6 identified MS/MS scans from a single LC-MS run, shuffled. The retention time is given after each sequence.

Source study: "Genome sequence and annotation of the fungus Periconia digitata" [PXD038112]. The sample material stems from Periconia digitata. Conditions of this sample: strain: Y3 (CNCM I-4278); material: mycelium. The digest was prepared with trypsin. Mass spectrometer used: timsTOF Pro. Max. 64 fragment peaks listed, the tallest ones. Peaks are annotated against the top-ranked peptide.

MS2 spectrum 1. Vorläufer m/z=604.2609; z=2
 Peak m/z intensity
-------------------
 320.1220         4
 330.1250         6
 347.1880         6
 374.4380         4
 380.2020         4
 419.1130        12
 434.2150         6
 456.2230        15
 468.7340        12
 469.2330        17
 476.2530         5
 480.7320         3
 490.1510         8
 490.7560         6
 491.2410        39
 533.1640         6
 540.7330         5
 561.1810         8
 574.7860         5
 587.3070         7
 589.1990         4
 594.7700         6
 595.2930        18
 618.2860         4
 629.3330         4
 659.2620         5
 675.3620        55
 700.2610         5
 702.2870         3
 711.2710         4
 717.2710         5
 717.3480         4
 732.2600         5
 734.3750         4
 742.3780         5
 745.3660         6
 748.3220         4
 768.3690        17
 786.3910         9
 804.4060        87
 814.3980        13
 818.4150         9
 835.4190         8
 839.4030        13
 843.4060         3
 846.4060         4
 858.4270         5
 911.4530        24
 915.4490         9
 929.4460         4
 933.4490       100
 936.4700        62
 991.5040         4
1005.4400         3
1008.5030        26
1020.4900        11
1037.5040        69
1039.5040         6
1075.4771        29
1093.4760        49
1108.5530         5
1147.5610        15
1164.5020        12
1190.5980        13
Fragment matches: y3 +AEK 347.1880 | y4 +S 434.2150 | y5 +G 491.2410 | y7 +AL 675.3620 | y8 +E 804.4060 | y9 +E 933.4490 | y10 +C(cam) 1093.4760 | b4 533.1640 | b6 +AL 717.2710 | y6-NH3 587.3070 | y8-H2O 786.3910 | y9-H2O 915.4490 | y10-H2O 1075.4771 | EEA internal 330.1250
Peptide call: (carb)-AC(cam)EEALGSAEK
How sure: highly likely, 85%
Other contenders: something unlisted (less likely, 15%)
Retention time: 18.0 min

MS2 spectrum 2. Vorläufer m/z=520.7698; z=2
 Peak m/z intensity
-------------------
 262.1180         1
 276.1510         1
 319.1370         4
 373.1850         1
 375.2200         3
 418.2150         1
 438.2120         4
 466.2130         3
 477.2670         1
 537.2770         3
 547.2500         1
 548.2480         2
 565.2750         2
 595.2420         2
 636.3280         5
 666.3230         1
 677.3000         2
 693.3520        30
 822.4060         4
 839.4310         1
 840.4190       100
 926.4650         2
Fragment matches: y2 +EK 276.1510 | y3 +V 375.2200 | y5 +NF 636.3280 | y6 +G 693.3520 | y7 +F 840.4190 | y8^2 +I 477.2670 | b6 666.3230 | y7-H2O 822.4060 | NF internal 262.1180 | FGN internal 319.1370
Peptide call: SIFGNFVEK
How sure: almost certain, 99%
Retention time: 29.7 min

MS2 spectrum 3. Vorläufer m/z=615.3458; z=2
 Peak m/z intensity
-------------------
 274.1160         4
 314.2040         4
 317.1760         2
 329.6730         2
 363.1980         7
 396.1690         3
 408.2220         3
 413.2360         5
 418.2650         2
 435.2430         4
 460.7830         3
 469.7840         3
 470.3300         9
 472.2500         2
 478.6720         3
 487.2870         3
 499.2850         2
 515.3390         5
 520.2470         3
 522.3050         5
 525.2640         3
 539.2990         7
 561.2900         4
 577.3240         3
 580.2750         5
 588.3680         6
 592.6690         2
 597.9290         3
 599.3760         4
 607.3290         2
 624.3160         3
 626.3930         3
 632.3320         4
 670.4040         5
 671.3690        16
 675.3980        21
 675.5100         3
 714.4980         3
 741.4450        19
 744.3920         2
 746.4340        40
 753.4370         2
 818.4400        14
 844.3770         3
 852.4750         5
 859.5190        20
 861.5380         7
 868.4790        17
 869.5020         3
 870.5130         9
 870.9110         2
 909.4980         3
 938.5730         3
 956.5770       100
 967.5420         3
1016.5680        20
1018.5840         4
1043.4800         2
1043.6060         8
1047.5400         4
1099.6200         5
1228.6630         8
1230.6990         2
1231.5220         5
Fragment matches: y4 418.2650 | y6 +GI 588.3680 | y7 +S 675.3980 | y8 +A 746.4340 | y9 +L 859.5190 | y10 +P 956.5770 | y11 +S 1043.6060 | y11^2 522.3050 | b2 +WS 274.1160 | y10-H2O 938.5730 | y10-H2O^2 469.7840 | b6-H2O 624.3160
Peptide call: WSPLASGILTGK
How sure: almost certain, 99%
Retention time: 33.2 min

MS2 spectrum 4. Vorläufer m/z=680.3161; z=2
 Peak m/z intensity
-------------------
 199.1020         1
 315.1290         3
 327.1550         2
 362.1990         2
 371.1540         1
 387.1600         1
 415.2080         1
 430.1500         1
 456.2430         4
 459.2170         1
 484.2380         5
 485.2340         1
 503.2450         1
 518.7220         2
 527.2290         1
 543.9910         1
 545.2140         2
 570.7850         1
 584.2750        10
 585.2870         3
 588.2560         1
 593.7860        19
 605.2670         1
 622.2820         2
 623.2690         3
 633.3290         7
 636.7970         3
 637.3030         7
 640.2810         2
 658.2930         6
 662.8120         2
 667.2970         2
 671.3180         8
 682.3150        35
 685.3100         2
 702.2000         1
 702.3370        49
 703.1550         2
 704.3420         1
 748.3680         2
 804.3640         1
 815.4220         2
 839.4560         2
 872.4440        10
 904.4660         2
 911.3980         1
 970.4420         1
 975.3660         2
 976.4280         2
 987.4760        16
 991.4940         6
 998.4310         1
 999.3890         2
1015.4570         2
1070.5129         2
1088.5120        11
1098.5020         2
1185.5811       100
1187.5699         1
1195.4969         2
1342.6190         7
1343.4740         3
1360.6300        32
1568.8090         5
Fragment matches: y3 +SQK 362.1990 | y6 +PEN 702.3370 | y7 +L 815.4220 | y8 +G 872.4440 | y9 +D 987.4760 | y10 +T 1088.5120 | y11 +P 1185.5811 | y12^2 +S 636.7970 | b6 545.2140 | b7 +L 658.2930 | b10 +PEN 998.4310 | y4-NH3 459.2170 | y5-NH3 588.2560 | y6-NH3 685.3100 | y9-NH3 970.4420 | y9-H2O^2 485.2340 | y10-H2O 1070.5129 | y11-H2O^2 584.2750 | b7-H2O 640.2810 | b12-H2O 1195.4969 | precursor-H2O^2 671.3180 | PTDG internal 371.1540 | PTDGL internal 484.2380
Peptide call: SSPTDGLPENSQK
How sure: almost certain, 99%
Retention time: 12.2 min

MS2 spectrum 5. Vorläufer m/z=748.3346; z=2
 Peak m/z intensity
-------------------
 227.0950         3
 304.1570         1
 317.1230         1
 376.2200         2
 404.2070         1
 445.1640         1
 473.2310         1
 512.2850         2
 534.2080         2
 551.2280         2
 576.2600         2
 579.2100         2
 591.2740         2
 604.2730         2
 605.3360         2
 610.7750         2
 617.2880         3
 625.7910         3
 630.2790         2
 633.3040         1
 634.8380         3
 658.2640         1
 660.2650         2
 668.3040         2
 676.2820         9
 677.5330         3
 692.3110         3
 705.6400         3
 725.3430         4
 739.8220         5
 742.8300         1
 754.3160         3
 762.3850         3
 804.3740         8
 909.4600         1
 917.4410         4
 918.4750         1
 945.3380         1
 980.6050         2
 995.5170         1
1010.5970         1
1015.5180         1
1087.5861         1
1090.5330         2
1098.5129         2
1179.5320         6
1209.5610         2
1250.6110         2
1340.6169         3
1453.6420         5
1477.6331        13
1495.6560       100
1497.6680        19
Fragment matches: y5 676.2820 | y6 +K 804.3740 | y9 +DFI 1179.5320 | y10 +A 1250.6110 | y10^2 625.7910 | b3 +NMA 317.1230 | b6 +DFI 692.3110 | b8 +KP 917.4410 | b10 +EY 1209.5610 | b11 +M 1340.6169 | y5-H2O 658.2640 | y10-NH3^2 617.2880 | precursor-NH3^2 739.8220
Peptide call: NMADFIKPEYMH
How sure: almost certain, 99%
Retention time: 29.4 min

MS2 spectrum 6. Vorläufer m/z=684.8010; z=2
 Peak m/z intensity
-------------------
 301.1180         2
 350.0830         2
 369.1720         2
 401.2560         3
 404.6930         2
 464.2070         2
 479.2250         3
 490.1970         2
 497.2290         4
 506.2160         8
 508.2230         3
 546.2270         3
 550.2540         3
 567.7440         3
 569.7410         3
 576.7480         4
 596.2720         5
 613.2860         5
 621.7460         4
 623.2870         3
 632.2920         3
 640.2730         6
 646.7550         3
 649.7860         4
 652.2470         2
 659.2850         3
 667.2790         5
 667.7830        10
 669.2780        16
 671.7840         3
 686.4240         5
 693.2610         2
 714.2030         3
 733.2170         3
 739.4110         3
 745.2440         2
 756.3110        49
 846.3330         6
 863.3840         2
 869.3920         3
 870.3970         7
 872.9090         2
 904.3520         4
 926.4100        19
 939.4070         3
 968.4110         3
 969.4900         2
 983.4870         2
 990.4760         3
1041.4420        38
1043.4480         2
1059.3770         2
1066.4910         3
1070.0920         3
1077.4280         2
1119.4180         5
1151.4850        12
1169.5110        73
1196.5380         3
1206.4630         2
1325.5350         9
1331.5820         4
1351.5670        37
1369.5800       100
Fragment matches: y4 506.2160 | y5 +Y 669.2780 | y6 +S 756.3110 | y7 +I 869.3920 | y8 +G 926.4100 | y9 +D 1041.4420 | y10 +Q 1169.5110 | b6 613.2860 | b8 +SY 863.3840 | y5-NH3 652.2470 | y10-H2O 1151.4850 | y10-NH3^2 576.7480 | y11-H2O^2 640.2730 | b6-NH3 596.2720
Peptide call: AQQDGISYESDR
How sure: almost certain, 99%
Retention time: 11.9 min